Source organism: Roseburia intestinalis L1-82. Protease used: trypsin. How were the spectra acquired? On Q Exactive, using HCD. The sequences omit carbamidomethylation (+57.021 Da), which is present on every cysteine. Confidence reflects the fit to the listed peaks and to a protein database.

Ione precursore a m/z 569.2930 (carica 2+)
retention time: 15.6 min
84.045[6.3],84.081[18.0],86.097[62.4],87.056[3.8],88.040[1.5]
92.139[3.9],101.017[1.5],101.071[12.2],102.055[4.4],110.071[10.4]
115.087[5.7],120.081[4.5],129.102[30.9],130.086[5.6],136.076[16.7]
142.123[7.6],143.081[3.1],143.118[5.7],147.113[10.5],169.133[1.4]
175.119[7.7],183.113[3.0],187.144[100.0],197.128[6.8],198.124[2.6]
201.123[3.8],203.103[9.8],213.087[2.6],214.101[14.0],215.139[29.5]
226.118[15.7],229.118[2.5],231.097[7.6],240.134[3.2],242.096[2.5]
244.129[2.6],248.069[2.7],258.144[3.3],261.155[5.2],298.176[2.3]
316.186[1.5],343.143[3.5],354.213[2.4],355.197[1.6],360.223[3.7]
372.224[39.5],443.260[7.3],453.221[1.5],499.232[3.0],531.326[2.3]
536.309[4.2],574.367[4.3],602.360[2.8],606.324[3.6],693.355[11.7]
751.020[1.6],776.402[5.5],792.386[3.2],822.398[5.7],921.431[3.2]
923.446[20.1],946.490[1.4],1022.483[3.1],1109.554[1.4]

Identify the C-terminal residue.
Lysine, written K.

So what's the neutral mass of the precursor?
(m/z − 1.00728) × 2 = 1136.571 Da.

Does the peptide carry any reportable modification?
No modifications to list.

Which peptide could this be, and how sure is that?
{"TLTESYAPQK": 0.99}

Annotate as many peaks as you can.
immonium E-H2O 84.05; immonium K-NH3 84.08; immonium L/I 86.10; immonium Q 101.07; immonium E 102.06; y1-H2O 129.10; y1-NH3 130.09; immonium Y 136.08; y1 147.11; a2 187.14; b2-H2O 197.13; PQ-CO internal 198.12; TE-CO internal 203.10; TE-H2O internal 213.09; b2 215.14; PQ internal 226.12; TE internal 231.10; y2-NH3 258.14; b3-H2O 298.18; b3 316.19; y3-H2O 354.21; y3-NH3 355.20; y3 372.22; y4 443.26; y8-H2O++ 453.22; y5 606.32; y6 693.36; y7 822.40; y8 923.45
Probably mixed in: ITEGM[Oxidation]DIVNK [z=2] - y2 261.16; y3 360.22; y7 792.39; y8 921.43; y9 1022.48